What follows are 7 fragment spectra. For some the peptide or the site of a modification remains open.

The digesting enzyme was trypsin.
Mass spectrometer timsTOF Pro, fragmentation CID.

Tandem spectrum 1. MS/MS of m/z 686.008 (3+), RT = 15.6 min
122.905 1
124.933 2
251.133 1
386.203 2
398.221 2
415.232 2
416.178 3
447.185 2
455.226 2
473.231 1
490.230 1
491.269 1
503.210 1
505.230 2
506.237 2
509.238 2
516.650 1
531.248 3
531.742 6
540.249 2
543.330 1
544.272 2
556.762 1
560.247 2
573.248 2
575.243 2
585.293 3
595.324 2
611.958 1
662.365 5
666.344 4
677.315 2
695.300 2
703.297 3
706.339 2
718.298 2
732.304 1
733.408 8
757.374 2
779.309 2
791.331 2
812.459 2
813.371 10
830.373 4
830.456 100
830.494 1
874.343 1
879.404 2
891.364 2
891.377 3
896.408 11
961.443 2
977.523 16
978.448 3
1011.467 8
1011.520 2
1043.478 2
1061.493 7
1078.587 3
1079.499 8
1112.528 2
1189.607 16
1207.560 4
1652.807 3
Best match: GLSQSAEGTFTFPADVTTVK, 90%
Monoisotopic mass: 2055.0161 Da | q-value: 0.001 | Residues whose order the peaks leave open: G1-Q4, E7-F10, D15-K20
Interpreted peaks: 830.456 y8 | 977.523 y9 | 813.371 b9-H2O | 733.408 y7 | 1079.499 b11 | 1061.493 b11-H2O | 662.365 y6 | 1078.587 y10 | 1652.807 y16-H2O | 416.178 QSAE internal | 978.448 b10 | 386.203 b4 | 455.226 b5-H2O | 544.272 b6 | 812.459 y8-H2O | 473.231 b5

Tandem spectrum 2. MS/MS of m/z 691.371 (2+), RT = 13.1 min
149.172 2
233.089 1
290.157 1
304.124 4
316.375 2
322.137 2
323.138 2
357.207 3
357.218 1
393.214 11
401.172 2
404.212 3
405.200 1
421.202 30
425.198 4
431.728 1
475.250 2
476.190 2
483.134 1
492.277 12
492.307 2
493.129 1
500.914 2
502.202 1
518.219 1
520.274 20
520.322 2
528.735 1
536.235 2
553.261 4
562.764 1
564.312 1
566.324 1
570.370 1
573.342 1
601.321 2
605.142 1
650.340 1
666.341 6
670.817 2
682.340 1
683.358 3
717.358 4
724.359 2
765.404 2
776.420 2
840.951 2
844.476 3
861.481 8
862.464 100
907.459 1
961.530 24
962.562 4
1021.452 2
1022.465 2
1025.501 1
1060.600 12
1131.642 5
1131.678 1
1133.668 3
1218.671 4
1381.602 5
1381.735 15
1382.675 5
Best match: YSAVVPVIQYN[Deamidated]K, 95%
Monoisotopic mass: 1380.7289 Da | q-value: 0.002 | Residues whose order the peaks leave open: Y10-K12
Interpreted peaks: 862.464 y7 | 421.202 b4 | 961.530 y8 | 520.274 b5 | 1381.735 parent | 1060.600 y9 | 492.277 a5 | 393.214 a4 | 666.341 y5 | 1131.642 y10 | 553.261 y4 | 425.198 y3 | 1218.671 y11 | 304.124 b3-H2O | 536.235 y4-NH3 | 765.404 y6 | 322.137 b3 | 601.321 y11-NH3^2+ | 566.324 y10^2+ | 233.089 b2-H2O

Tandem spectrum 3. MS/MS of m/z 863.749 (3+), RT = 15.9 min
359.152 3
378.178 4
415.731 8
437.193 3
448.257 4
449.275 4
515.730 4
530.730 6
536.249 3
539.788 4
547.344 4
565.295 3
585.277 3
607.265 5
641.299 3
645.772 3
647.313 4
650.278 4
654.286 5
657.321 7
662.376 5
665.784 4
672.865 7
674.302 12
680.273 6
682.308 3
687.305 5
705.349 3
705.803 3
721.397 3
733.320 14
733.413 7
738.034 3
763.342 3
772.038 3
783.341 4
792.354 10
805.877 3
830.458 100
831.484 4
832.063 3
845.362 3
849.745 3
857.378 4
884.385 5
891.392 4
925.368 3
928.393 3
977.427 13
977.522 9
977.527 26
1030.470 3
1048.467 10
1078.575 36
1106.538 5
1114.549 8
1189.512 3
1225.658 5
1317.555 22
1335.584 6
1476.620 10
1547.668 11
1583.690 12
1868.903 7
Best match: NAFGDGLSQSAEGTFTFPVDVTTVK via the M+1 peak, 75%
Interpreted peaks: 1317.555 b14-H2O | 977.427 b10 | 1583.690 b16 | 1048.467 b11 | 1335.584 b14 | 662.376 y6 | 547.344 y5 | 1030.470 b11-H2O

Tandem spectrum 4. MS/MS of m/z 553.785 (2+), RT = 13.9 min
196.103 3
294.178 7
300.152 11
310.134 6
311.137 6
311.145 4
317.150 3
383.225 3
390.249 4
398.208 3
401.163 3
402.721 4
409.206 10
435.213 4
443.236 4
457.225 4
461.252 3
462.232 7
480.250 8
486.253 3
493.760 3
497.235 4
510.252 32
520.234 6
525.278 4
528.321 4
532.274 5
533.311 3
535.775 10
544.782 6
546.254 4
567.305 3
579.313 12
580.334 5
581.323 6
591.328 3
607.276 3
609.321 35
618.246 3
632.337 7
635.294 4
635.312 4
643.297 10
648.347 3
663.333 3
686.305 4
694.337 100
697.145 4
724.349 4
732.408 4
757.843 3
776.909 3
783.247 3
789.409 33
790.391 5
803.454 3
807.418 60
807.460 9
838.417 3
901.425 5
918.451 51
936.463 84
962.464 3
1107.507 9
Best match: no reliable match

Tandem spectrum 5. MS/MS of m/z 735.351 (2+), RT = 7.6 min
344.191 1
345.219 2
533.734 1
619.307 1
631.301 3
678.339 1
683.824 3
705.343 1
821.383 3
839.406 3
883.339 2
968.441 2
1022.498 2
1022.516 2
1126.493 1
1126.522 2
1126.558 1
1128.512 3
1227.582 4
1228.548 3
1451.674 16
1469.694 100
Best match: NKTTGEW[Oxidation]YEIGR, 40%
Interpreted peaks: 1469.694 parent | 1227.582 y10 | 631.301 b6 | 821.383 y6-H2O | 839.406 y6 | 345.219 y3 | 968.441 y7 | 1126.522 y9 | 344.191 b3 | 678.339 y11^2+

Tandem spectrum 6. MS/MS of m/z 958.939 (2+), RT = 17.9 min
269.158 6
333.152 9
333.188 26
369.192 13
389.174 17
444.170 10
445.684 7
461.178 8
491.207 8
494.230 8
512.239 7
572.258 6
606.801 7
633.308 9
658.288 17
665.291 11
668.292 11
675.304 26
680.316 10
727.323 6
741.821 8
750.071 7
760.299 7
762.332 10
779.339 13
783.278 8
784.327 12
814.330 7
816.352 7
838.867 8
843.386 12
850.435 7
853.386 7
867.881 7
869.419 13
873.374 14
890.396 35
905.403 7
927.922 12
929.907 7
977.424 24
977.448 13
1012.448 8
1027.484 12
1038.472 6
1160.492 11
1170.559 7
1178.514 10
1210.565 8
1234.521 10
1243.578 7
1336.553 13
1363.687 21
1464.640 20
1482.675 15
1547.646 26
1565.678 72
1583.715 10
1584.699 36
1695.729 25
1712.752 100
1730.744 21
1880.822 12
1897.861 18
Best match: NAFGDGLSQSAEGTFTFPA, 90%
Monoisotopic mass: 1915.8588 Da | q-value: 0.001 | Residues whose order the peaks leave open: N1-F3, G4-L7, A11-G13, T14-T16, P18-A19
Interpreted peaks: 1712.752 b17-H2O | 1565.678 b16-H2O | 1584.699 y16 | 890.396 b9 | 675.304 b7 | 977.424 b10 | 1730.744 b17 | 1464.640 b15-H2O | 658.288 b7-NH3 | 873.374 b9-NH3 | 1027.484 y10 | 1160.492 b12-NH3 | 1583.715 b16 | 1234.521 b13 | 762.332 b8 | 333.152 b3

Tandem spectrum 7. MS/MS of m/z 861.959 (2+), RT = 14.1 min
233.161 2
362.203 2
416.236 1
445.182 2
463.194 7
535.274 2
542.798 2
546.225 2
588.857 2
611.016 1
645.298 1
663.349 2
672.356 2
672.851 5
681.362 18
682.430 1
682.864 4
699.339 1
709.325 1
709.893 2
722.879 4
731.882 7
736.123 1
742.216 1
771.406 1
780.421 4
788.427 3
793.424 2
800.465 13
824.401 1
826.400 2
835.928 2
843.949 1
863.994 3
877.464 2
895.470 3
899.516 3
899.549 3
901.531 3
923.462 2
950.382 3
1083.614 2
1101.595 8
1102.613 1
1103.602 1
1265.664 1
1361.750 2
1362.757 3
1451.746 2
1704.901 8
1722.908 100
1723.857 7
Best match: FITPYW[Oxidation]VGTEKLPR, 75%
Interpreted peaks: 1722.908 parent | 681.362 y11^2+ | 800.465 y7 | 1101.595 y9 | 463.194 PYW[Oxidation] internal | 731.882 y12^2+ | 672.851 y11-NH3^2+ | 722.879 y12-H2O^2+ | 899.516 y8 | 788.427 y13^2+ | 895.470 a7 | 542.798 y9-NH3^2+ | 923.462 b7 | 362.203 b3 | 672.356 y11-H2O^2+ | 1451.746 b12 | 233.161 a2 | 824.401 b6